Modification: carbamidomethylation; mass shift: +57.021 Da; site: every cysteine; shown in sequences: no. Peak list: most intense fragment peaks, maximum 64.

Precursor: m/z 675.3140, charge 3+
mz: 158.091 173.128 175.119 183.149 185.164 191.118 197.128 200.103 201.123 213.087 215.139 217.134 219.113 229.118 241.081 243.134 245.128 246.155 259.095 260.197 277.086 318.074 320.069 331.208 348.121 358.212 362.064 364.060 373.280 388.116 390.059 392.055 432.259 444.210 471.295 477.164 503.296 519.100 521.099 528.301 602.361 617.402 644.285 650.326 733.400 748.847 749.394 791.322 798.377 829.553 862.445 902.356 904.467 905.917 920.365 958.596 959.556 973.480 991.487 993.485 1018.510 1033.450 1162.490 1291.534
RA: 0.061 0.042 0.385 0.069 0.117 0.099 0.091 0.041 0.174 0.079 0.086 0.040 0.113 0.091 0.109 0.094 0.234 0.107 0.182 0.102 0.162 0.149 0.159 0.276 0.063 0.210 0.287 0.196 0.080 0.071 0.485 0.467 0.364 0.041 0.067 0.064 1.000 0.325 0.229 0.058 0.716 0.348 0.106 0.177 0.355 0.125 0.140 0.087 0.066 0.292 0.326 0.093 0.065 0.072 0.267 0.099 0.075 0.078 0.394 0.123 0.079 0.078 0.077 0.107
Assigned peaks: {"y1": 175.119, "y3": 331.208, "y4": 432.259, "y5": 503.296, "y6": 602.361, "y7": 733.400, "y8": 862.445, "y9": 991.487, "b2": 201.123, "b4": 444.210, "b6": 644.285, "b7": 791.322, "b8": 920.365, "b9": 1033.450, "b10": 1162.490, "b11": 1291.534, "y1-NH3": 158.091, "y9-H2O": 973.480, "b8-H2O": 902.356, "a2": 173.128, "internal-QA": 200.103, "internal-EI-CO": 215.139, "internal-EI": 243.134, "internal-EM(ox)": 277.086, "internal-AEM(ox)": 348.121, "internal-AEM(ox)E": 477.164}
Putative IDs:
1) LSDQAEM(ox)EIEEMVATGVR | 0.99
Formula: C82H138N22O33S2 | Mass error: -1.8 ppm | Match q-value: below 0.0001 | Protein's organism: Ruegeria pomeroyi | Observed mass: 2022.920 Da

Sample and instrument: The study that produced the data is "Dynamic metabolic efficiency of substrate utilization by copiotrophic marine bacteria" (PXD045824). The study's record names Alteromonas macleodii and Ruegeria pomeroyi DSS-3. Experimental condition: strain: DSS-3; material: cells; medium: acetate. The peptides result from digestion with trypsin. MS used: Orbitrap Fusion.